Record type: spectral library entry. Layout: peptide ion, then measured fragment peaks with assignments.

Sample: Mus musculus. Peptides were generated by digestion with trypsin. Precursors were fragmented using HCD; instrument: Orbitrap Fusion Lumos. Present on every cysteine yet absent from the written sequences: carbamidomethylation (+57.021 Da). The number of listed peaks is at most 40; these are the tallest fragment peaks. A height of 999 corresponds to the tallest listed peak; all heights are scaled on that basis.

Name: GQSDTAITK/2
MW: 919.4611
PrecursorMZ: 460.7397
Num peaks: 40
129.066 114
129.102 95 y1-H2O
130.086 59 y1-NH3
141.065 70
147.113 143 y1
152.034 81
169.061 342 b2-NH3
175.119 70
178.227 140
186.088 225 b2
248.161 288 y2
273.118 40 b3
346.884 55
357.141 72
359.194 45 y7-H2O 2+
361.246 124 y3
363.927 38
366.817 67
375.152 86 internal SDTA
381.651 106
385.650 44
388.154 57
397.136 50
409.675 52
410.163 62
414.711 59
423.222 115 y8-H2O 2+
427.002 43
432.283 112 y4
438.171 91
442.838 45
443.217 87
443.714 116
451.730 49 p-H2O 2+
488.232 51
533.331 190 y5
648.358 128 y6
659.348 52
735.392 999 y7
846.421 56 y8-NH3
Confidence: 99%